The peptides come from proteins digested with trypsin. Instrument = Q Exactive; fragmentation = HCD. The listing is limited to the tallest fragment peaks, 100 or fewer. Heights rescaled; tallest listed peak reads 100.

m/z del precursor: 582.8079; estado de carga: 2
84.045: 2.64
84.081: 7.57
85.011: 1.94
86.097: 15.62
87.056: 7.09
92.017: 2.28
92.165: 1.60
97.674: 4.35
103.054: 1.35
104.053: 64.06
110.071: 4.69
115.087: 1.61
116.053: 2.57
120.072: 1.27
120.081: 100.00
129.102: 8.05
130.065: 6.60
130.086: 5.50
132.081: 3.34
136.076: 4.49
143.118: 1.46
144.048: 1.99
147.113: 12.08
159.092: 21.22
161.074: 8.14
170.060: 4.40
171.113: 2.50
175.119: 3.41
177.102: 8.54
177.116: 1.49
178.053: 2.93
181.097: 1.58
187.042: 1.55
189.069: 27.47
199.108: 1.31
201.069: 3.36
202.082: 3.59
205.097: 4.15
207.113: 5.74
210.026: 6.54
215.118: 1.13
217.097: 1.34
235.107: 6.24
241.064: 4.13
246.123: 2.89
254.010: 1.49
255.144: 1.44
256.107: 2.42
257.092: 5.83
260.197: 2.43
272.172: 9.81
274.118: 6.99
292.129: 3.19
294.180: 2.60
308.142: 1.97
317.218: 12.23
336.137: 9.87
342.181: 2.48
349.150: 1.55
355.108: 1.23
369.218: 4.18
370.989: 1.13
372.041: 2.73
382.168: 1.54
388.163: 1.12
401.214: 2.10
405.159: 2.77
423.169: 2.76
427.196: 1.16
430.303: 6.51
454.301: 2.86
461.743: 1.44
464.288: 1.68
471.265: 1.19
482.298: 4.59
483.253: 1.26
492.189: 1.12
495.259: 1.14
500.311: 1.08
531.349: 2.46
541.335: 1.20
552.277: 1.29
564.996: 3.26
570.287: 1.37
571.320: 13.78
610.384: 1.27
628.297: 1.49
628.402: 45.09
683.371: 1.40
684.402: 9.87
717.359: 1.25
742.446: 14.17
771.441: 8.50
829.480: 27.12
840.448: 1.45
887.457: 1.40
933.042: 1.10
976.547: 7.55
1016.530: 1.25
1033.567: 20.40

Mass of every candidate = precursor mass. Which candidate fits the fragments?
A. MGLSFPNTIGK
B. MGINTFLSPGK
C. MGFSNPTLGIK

Chosen: C (MGFSNPTLGIK).

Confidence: secure, 99%
Annotation: 147.113 -> y1; 260.197 -> y2; 317.218 -> y3; 430.303 -> y4; 531.349 -> y5; 628.402 -> y6; 742.446 -> y7; 829.480 -> y8; 976.547 -> y9; 1033.567 -> y10; 189.069 -> b2; 336.137 -> b3; 423.169 -> b4; 129.102 -> y1-H2O; 130.086 -> y1-NH3; 405.159 -> b4-H2O; 161.074 -> a2; 308.142 -> a3; 143.118 -> int. LG-CO; 171.113 -> int. LG; 177.102 -> int. GF-CO; 181.097 -> int. PT-H2O; 199.108 -> int. PT; 202.082 -> int. SN; 205.097 -> int. GF; 207.113 -> int. FS-CO; 217.097 -> int. FS-H2O; 235.107 -> int. FS; 274.118 -> int. GFS-H2O; 292.129 -> int. GFS; 349.150 -> int. FSN; 482.298 -> int. PTLGI; 84.081 -> imm K-NH3; 86.097 -> imm L/I; 87.056 -> imm N; 104.053 -> imm M; 120.081 -> imm F